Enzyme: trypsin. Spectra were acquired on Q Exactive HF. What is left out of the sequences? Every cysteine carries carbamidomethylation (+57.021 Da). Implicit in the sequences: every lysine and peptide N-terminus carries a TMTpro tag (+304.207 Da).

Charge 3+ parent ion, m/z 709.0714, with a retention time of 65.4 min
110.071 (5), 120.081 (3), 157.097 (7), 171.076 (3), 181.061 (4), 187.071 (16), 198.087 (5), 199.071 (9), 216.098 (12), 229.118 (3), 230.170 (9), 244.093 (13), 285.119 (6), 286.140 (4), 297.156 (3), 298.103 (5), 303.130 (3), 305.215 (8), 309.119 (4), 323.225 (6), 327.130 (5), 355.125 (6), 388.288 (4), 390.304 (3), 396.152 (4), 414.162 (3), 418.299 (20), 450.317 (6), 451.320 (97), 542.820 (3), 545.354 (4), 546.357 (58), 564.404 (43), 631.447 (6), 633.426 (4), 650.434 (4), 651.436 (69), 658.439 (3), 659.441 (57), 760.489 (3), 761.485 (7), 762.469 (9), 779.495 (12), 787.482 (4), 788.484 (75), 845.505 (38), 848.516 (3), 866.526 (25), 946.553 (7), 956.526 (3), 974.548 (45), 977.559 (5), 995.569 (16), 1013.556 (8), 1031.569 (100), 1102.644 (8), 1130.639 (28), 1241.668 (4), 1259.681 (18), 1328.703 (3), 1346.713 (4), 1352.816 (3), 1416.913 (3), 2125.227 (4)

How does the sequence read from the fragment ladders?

With a charge of 3+, the precursor at m/z 709.0714 amounts to 2124.192 Da as a neutral molecule.

We read the y series from the C-terminus, starting from water plus a proton (19.018):
y1 451.320: +432.302 = K(+304.21)
y2 564.404: +113.084 = L/I
y3 651.436: +87.032 = S
y4 779.495: +128.059 = Q
y5 866.526: +87.031 = S
y6 995.569: +129.043 = E
Mass difference, last y ion to MH+: 1129.63 = a gap that this step does not resolve

With a proton (1.007) as the starting point, the b ladder from the N-terminus reads:
b1 418.299: +417.292 = L/I with the terminal +304.21
b2 546.357: +128.058 = Q
b3 659.441: +113.084 = L/I
b4 788.484: +129.043 = E
b5 845.505: +57.021 = G
b6 974.548: +129.043 = E
b7 1031.569: +57.021 = G
b8 1130.639: +99.070 = V
b9 1259.681: +129.042 = E
b10 1346.713: +87.032 = S

The peptide matched here is LQIEGEGVESQSIK; its mass is calculated as 2124.192 Da. The ladders do not distinguish L from I.

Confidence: 0.99
Fragment annotation:
ion	m/z
internal GV	157.097
internal EG	187.071
internal SQ-H2O	198.087
internal SQ	216.098
internal VE	229.118
internal GEG	244.093
internal SQS-H2O	285.119
internal EGV	286.140
internal SQS	303.130
tag ion	305.215
a1	390.304
b1	418.299
y1	451.320
b2	546.357
y2	564.404
a3	631.447
y3-H2O	633.426
y3	651.436
b3	659.441
a4	760.489
y4-H2O	761.485
y4-NH3	762.469
y4	779.495
b4	788.484
b5	845.505
y5-H2O	848.516
y5	866.526
a6	946.553
b6	974.548
y6-H2O	977.559
y6	995.569
b7-H2O	1013.556
b7	1031.569
a8	1102.644
b8	1130.639
b9-H2O	1241.668
b9	1259.681
b10-H2O	1328.703
b10	1346.713